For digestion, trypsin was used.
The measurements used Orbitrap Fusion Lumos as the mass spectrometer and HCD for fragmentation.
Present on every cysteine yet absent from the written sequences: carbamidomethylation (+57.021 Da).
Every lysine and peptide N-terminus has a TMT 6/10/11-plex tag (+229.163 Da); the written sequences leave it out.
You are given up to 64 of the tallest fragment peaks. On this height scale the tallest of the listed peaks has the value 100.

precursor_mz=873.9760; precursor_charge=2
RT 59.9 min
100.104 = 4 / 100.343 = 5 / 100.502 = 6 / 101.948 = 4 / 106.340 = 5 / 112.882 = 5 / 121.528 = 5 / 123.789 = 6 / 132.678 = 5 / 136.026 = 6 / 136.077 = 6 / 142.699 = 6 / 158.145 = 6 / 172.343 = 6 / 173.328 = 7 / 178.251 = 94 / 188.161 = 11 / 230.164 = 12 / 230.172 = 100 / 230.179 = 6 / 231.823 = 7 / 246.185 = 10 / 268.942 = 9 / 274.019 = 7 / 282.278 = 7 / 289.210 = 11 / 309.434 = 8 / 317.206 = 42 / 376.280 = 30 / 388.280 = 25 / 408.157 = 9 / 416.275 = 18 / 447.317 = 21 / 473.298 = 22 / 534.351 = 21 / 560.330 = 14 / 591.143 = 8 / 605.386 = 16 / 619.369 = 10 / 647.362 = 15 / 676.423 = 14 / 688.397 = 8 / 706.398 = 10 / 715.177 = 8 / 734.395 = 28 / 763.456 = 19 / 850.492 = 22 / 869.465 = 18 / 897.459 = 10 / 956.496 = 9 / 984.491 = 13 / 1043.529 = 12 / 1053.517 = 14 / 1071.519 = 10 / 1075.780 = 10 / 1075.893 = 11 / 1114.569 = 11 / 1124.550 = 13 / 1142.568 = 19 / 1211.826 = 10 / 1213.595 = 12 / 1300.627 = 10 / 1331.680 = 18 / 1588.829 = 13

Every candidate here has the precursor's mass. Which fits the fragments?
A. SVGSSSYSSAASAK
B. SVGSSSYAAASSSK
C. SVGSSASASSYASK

A (SVGSSSYSSAASAK). Ion types: b and y; matched: 20 for A, 10 for B and 9 for C.

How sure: 0.99
Fragment matches:
  136.077 Y immonium
  230.172 whole tag
  289.210 a1
  317.206 b1
  376.280 y1
  388.280 a2
  416.275 b2
  447.317 y2
  473.298 b3
  534.351 y3
  560.330 b4
  605.386 y4
  619.369 a5
  647.362 b5
  676.423 y5
  706.398 a6
  734.395 b6
  763.456 y6
  850.492 y7
  869.465 a7
  897.459 b7
  956.496 a8
  984.491 b8
  1043.529 a9
  1053.517 b9-H2O
  1071.519 b9
  1114.569 a10
  1124.550 b10-H2O
  1142.568 b10
  1213.595 b11
  1300.627 b12
  1331.680 y12